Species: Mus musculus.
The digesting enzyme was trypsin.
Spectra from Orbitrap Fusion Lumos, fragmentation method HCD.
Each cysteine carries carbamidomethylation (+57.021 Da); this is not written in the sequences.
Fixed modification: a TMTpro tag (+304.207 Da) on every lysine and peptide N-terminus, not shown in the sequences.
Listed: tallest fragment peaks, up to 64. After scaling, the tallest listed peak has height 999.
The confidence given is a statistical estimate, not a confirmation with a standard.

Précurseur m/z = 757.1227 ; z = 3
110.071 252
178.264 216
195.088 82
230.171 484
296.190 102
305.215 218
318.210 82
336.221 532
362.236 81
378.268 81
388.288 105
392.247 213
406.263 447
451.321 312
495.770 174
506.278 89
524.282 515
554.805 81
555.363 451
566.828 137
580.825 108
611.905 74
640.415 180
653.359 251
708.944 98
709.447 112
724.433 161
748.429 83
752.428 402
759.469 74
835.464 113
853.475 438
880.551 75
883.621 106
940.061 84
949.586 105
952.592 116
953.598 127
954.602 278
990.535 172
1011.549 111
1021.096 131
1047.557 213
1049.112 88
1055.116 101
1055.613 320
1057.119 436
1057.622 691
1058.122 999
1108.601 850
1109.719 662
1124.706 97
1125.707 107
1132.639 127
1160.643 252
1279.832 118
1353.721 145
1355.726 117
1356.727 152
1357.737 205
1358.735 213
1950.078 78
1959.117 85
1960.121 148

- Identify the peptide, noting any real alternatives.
  SFGGVTHGLPEKK [high]

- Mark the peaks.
  110.071 → Imm-H
305.215 → cleaved tag
392.247 → b1
451.321 → y1
495.770 → b7 2+
524.282 → b8 2+
555.363 → y4 2+
580.825 → b9 2+
611.905 → y5 2+
640.415 → y6 2+
653.359 → b4
708.944 → y7 2+
709.447 → y7 2+ 13C
724.433 → a5
752.428 → b5
759.469 → y8 2+
835.464 → b6-H2O
853.475 → b6
883.621 → y2
990.535 → b7
1047.557 → b8
1109.719 → y4
1132.639 → a9
1160.643 → b9
1279.832 → y6

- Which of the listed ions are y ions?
  y1, y2, y4, y5, y6, y7 and y8.